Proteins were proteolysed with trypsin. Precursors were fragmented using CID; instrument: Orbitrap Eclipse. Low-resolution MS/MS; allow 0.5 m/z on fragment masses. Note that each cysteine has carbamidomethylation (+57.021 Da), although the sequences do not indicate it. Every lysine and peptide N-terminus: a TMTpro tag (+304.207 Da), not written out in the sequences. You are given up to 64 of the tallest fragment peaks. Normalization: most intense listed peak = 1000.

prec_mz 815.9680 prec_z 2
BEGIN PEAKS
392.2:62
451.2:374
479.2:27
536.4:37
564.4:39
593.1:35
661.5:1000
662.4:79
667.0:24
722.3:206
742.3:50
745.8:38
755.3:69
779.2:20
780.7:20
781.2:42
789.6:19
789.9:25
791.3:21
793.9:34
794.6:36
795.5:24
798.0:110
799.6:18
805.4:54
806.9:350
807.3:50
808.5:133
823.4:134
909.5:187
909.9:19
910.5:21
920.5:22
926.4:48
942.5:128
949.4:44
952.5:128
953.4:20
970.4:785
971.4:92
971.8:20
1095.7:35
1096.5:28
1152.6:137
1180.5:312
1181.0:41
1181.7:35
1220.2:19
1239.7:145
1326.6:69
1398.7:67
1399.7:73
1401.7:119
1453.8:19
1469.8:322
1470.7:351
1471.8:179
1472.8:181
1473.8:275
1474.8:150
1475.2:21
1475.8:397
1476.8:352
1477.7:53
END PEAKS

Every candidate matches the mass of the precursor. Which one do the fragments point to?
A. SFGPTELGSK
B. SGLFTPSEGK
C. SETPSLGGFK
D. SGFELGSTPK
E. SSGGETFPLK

E, that is, SSGGETFPLK.

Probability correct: 0.99
Annotated peaks:
m/z 564.4: y2
m/z 661.5: y3
m/z 808.5: y4
m/z 909.5: y5
m/z 1095.7: y7
m/z 1152.6: y8
m/z 1239.7: y9
m/z 392.2: b1
m/z 479.2: b2
m/z 536.4: b3
m/z 722.3: b5
m/z 823.4: b6
m/z 970.4: b7
m/z 1180.5: b9
m/z 805.4: b6-H2O
m/z 952.5: b7-H2O
m/z 942.5: a7
m/z 451.2: a2 or y1
m/z 806.9: prec-H2O++
m/z 662.4: y3 iso1
m/z 971.4: b7 iso1